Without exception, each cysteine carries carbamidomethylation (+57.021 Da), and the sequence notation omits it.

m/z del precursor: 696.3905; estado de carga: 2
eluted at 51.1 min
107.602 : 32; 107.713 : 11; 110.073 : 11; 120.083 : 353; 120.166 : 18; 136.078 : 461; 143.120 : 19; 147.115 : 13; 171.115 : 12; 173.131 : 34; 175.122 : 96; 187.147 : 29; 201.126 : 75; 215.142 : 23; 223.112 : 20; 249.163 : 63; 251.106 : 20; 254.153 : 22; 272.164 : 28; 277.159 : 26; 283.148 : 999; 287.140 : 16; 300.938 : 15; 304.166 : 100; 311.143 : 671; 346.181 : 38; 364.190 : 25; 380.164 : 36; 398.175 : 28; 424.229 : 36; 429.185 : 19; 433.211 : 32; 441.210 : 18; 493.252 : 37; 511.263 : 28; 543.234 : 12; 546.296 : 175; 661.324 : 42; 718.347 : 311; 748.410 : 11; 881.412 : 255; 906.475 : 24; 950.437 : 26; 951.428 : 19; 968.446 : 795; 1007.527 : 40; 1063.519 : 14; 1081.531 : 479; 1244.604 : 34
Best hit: GITITSAATTAAWK (confidence 0.90)
Theoretical neutral mass: 1390.7456 Da; Intensity explained: 3%; Species: Brochothrix thermosphacta
Marked peaks: {"147.115": "y1", "748.410": "y7", "906.475": "y9", "1007.527": "y10", "171.115": "b2", "272.164": "b3", "254.153": "b3-H2O", "143.120": "a2"}
Likely also present: FYISYGDLEER (2+), giving y1 175.122, y2 304.166, b2 311.143, b3 424.229, y3 433.211, b4 511.263, y4 546.296, y5 661.324, y6 718.347, y7 881.412, y8 968.446, y9 1081.531, y10 1244.604

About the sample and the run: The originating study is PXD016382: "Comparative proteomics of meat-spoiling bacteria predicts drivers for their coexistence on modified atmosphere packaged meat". The sample: material: bacterial cells; medium: meat simulation medium; time: exponential growth phase. The proteins underwent trypsin digestion. Mass spectrometer: Q Exactive HF-X. Fragmentation method: HCD.